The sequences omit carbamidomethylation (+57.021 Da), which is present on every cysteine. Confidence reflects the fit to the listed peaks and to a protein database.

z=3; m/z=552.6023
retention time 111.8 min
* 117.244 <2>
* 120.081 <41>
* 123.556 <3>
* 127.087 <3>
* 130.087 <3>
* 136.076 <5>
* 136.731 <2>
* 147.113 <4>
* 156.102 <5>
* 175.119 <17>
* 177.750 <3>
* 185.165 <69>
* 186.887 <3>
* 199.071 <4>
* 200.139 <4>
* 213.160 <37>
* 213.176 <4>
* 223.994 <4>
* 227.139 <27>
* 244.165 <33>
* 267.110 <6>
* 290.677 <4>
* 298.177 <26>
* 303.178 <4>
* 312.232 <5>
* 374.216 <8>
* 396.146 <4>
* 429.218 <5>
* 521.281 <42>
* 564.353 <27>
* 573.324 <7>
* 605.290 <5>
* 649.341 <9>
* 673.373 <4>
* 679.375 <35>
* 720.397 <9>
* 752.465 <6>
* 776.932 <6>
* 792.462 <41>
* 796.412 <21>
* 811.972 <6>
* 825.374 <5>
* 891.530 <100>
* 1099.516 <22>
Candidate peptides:
  (+42.01)-ALAMQSSEFQFAQR [99%]
PTMs: acetylation on the N-terminus
Monoisotopic mass: 1654.7773 Da
Precursor error: +4.7 ppm
Share of listed intensity explained: 33%
Bond coverage: 10 of 13
Organism: Mus musculus
Stretches of unproven order: A1-L2, S6-E8
Annotation:
* 120.081 = F immonium
* 175.119 = y1
* 227.139 = b2
* 298.177 = b3
* 303.178 = y2
* 374.216 = y3
* 429.218 = b4
* 521.281 = y4
* 605.290 = y10-18^2+
* 649.341 = y5
* 796.412 = y6
* 1099.516 = y9

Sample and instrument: Sample origin: Mus musculus. Experimental condition: strain: 4T1; tumor type: breast cancer; extract: membrane-enriched fraction. Protein cleavage by trypsin. Acquisition: HCD on Q Exactive.